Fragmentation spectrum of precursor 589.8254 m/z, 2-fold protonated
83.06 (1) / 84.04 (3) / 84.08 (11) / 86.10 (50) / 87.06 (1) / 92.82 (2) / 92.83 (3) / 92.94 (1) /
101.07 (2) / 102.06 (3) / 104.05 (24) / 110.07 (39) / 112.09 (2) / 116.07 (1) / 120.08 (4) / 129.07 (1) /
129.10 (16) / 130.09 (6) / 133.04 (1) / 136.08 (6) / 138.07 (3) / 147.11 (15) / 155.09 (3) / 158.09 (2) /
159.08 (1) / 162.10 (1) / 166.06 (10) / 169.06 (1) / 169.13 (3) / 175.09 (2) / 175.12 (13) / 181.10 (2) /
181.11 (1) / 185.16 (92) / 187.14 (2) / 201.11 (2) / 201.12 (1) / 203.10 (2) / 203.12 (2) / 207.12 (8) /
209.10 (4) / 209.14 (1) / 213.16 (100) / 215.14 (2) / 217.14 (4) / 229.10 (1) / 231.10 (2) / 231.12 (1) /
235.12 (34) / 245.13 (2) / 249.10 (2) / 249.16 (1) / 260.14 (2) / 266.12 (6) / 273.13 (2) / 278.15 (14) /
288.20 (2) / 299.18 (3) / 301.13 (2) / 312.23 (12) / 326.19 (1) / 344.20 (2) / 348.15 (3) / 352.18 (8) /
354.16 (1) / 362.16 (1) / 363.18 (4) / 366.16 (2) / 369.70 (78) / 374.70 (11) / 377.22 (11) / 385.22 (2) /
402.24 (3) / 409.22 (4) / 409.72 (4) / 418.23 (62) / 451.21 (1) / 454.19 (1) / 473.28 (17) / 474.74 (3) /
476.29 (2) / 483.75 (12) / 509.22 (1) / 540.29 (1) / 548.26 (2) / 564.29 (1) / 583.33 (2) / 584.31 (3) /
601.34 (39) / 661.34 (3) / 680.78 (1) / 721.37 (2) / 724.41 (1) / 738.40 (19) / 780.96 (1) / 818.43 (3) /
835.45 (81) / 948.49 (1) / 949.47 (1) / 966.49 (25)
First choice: VIMPHQANIR
Confidence in the match: 99%
Chemical formula: C51H87N17O13S | Monoisotopic mass: 1177.6390 Da | Share of listed intensity explained: 78% | Backbone bonds with an ion: 9 of 9 | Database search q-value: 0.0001 | Source protein: Beta-ketoacyl-[acyl-carrier-protein] synthase III (fabH, A3DDZ1) | Observed mass: 1177.636 Da | Order not fixed by the main ion series: none
Peak annotations:
  84.04 imm. Q-17
  86.10 imm. L/I
  87.06 imm. N
  101.07 imm. Q
  104.05 imm. M
  110.07 imm. H
  112.09 imm. R-17
  158.09 y1-17
  175.12 y1
  185.16 a2
  201.11 MP-28 internal
  207.12 PH-28 internal
  213.16 b2
  217.14 IM-28 internal
  229.10 MP internal
  235.12 PH internal
  245.13 IM internal
  266.12 HQ internal
  288.20 y2
  326.19 b3-18
  344.20 b3
  363.18 PHQ internal
  366.16 MPH internal
  369.70 y6^2
  385.22 y3-17
  402.24 y3
  409.72 y7-17^2
  418.23 y7^2
  451.21 HQAN internal
  473.28 y4
  483.75 y8^2
  540.29 y9^2
  548.26 PHQAN internal
  584.31 y5-17
  601.34 y5
  661.34 PHQANI internal
  721.37 y6-17
  738.40 y6
  818.43 y7-17
  835.45 y7
  949.47 y8-17
  966.49 y8

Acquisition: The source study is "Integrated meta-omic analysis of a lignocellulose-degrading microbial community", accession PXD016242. Recorded for this sample: organism: SEM1b microbial consortium (Ruminiclostridium thermocellum, Coprothermobacter proteolyticus, Methanothermobacter thermautotrophicus and others); material: cells from culture; medium: spruce cellulose medium; time: 13 h. Digestion: trypsin. The measurements used Q Exactive as the mass spectrometer and HCD for fragmentation.